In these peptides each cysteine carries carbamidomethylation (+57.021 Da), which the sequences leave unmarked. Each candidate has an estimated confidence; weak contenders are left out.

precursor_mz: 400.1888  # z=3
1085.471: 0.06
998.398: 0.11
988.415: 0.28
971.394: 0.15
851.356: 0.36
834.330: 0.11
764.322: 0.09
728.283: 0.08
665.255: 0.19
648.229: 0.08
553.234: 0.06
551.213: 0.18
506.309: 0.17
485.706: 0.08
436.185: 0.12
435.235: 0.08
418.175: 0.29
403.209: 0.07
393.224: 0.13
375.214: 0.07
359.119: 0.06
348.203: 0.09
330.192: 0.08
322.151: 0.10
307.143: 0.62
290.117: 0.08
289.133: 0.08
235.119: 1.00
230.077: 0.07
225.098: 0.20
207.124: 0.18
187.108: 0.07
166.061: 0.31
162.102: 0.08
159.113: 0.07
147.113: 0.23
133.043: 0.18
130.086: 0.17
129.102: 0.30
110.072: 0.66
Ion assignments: imm. H 110.07 | y1-H2O+ 129.10 | y1-NH3+ 130.09 | imm. C(cam) 133.04 | y1+ 147.11 | int. SV-CO 159.11 | int. SV 187.11 | int. PH-CO 207.12 | int. HS 225.10 | int. ND 230.08 | int. PH 235.12 | y2-H2O+ 289.13 | y2-NH3+ 290.12 | y2+ 307.14 | int. PHS 322.15 | b3-H2O+ 330.19 | b3+ 348.20 | int. NDE 359.12 | y3-H2O+ 418.18 | b4+ 435.24 | y3+ 436.19 | y8-H2O++ 485.71 | y4+ 551.21 | y5-NH3+ 648.23 | y5+ 665.26 | y6+ 764.32 | y7-NH3+ 834.33 | y7+ 851.36 | y8-NH3+ 971.39 | y8+ 988.42 | y9+ 1085.47
ID: LPHSVNDECK
Chance of being right: 99%
Precursor error: -0.2 ppm | Bonds covered: 9 of 9 | Measured neutral mass: 1197.545 Da

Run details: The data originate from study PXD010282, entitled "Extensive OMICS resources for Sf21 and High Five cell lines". The study's record names Spodoptera frugiperda and Trichoplusia ni. The sample: strain: Sf21; material: cells; extract: tryptic peptides, high pH reversed-phase prefractionated; method: MaxQuant Andromeda peak list, HCD FTMS. The proteins underwent trypsin digestion. Charge deconvolution was applied to those fragments whose charge was readable.